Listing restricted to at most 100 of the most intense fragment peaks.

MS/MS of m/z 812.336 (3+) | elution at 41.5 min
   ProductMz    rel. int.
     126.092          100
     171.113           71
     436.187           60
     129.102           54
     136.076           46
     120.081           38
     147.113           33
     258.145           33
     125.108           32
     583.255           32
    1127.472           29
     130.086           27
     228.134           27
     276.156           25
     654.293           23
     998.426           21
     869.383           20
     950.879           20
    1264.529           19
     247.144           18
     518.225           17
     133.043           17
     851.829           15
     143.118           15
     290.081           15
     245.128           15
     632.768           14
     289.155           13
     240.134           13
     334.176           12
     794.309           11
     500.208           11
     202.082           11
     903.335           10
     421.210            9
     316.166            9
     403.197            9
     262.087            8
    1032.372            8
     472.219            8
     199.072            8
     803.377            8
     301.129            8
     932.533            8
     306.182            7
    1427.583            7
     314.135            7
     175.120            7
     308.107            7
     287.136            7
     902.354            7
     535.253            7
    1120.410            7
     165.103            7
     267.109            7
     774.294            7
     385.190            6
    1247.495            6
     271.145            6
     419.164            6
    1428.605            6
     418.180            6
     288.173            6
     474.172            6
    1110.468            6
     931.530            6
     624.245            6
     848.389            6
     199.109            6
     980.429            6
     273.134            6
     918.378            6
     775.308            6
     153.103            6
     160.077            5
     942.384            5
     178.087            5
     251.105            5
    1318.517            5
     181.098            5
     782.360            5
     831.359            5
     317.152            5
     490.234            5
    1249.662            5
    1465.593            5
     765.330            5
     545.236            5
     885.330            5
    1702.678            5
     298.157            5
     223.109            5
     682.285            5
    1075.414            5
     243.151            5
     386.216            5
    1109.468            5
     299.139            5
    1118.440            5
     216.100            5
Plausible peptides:
  (+43.01)-KYSNPTNC(+57.02)YHEESQAFC(+57.02)EK [45%]
  K(+43.01)YSNPTNC(+57.02)YHEESQAFC(+57.02)EK [15%]
Annotated peaks, taking the likeliest candidate: 120.081 is imm. F; 129.102 is y1-H2O; 130.086 is y1-NH3; 133.043 is imm. C(cam); 136.076 is imm. Y; 147.113 is y1; 258.145 is y2-H2O; 276.156 is y2; 287.136 is internal-SQA; 317.152 is b5²⁺; 418.180 is y3-H2O; 419.164 is y3-NH3; 436.187 is y3; 583.255 is y4; 632.768 is y10²⁺; 654.293 is y5; 765.330 is y6-NH3; 775.308 is b12-NH3²⁺; 794.309 is y12²⁺; 831.359 is b7-NH3; 848.389 is b7; 869.383 is y7; 918.378 is b15-NH3²⁺; 998.426 is y8; 1109.468 is y9-H2O; 1110.468 is y9-H2O M+1; 1127.472 is y9; 1247.495 is y10-NH3; 1264.529 is y10; 1427.583 is y11

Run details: Protease: trypsin. Mass spectrometer Q Exactive, fragmentation HCD.